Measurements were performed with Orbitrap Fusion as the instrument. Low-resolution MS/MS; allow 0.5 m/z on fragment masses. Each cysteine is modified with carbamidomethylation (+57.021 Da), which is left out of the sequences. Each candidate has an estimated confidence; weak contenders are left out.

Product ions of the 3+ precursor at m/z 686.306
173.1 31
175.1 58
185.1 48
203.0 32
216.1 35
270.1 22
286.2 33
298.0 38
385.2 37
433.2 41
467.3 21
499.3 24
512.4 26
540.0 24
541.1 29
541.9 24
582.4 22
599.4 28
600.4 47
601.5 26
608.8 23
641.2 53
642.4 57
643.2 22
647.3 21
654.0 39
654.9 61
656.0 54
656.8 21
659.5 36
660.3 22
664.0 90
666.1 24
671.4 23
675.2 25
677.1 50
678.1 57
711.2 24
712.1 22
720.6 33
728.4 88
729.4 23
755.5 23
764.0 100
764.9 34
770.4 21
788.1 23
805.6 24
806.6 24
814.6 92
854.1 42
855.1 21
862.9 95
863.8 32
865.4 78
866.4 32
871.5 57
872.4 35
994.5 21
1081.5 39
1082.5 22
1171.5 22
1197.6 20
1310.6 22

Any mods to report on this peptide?
Yes, the peptide bears a heavy SILAC label on R18.

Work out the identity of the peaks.
y1 (185.1) | y2 (286.2) | y3 (385.2) | y4 (499.3) | y5 (600.4) | y6 (728.4) | y7 (865.4) | y7^2 (433.2) | y8 (994.5) | y9 (1081.5) | y9^2 (541.1) | y11 (1310.6) | y12^2 (720.6) | y13^2 (764.0) | y14^2 (814.6) | y15^2 (871.5) | b2 (203.0) | y14-H2O^2 (805.6) | a2 (175.1) | y7+i (866.4) | y9+i (1082.5)

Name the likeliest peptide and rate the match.
DSLNTSENDSEHQTNVTR(+10.01) 99%

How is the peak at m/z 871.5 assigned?
That peak, m/z 871.5, is y15^2: the last 15 residues (NTSENDSEHQTNVTR), charge 2+.

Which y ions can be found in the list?
y1, y2, y3, y4, y5, y6, y7, y8, y9, y11, y12, y13, y14 and y15.

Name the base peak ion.
The ion y13^2 gives the peak at m/z 764.0; it corresponds to the last 13 residues (SENDSEHQTNVTR), charge 2+.

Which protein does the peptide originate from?
Activating transcription factor 7-interacting protein 2 (ATF7IP2, Q5U623), residues 136 to 153.